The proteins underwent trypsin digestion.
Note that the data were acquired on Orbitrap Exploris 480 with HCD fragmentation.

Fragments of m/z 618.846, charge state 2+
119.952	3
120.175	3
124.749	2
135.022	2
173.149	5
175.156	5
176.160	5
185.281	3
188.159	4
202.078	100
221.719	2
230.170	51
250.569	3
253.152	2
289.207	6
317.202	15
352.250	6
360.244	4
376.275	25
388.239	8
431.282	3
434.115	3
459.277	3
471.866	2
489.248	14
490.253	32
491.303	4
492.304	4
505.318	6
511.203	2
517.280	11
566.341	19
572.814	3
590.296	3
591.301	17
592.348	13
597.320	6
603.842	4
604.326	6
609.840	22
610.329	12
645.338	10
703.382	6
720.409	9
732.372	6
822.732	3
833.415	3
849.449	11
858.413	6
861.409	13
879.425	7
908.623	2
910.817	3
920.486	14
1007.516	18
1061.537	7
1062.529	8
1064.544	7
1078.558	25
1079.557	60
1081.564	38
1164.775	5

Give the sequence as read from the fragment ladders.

The neutral mass is 1235.677 Da for the 2+ precursor at m/z 618.846.

y ladder (C-terminus first), start = water + proton (19.018):
y1 376.275: +357.257 = K(+229.16)
y2 505.318: +129.043 = E
y3 592.348: +87.030 = S
y4 720.409: +128.061 = Q
y5 849.449: +129.040 = E
y6 920.486: +71.037 = A
Gap between the last y ion and the whole peptide (MH+): 316.20 = S with the terminal +229.16

For the b series, read from the N-terminus and start from a proton (1.007):
b1 317.202: +316.195 = S with the terminal +229.16
b2 388.239: +71.037 = A
b3 517.280: +129.041 = E
b4 645.338: +128.058 = Q
b5 732.372: +87.034 = S
b6 861.409: +129.037 = E
Final b -> MH+ less water: 357.27 = K(+229.16)

Match = (+229.16)-SAEQSEK(+229.16), mass (calc.) = 1235.676 Da.

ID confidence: 99%
Peaks accounted for: y(1) 376.275 | y(2) 505.318 | y(3) 592.348 | y(4) 720.409 | y(5) 849.449 | y(6) 920.486 | b(1) 317.202 | b(2) 388.239 | b(3) 517.280 | b(4) 645.338 | b(5) 732.372 | b(6) 861.409 | y(4)-NH3 703.382 | a(1) 289.207 | a(2) 360.244 | a(6) 833.415 | p-H2O++ 609.840 | p-NH3++ 610.329 | tag ion 230.170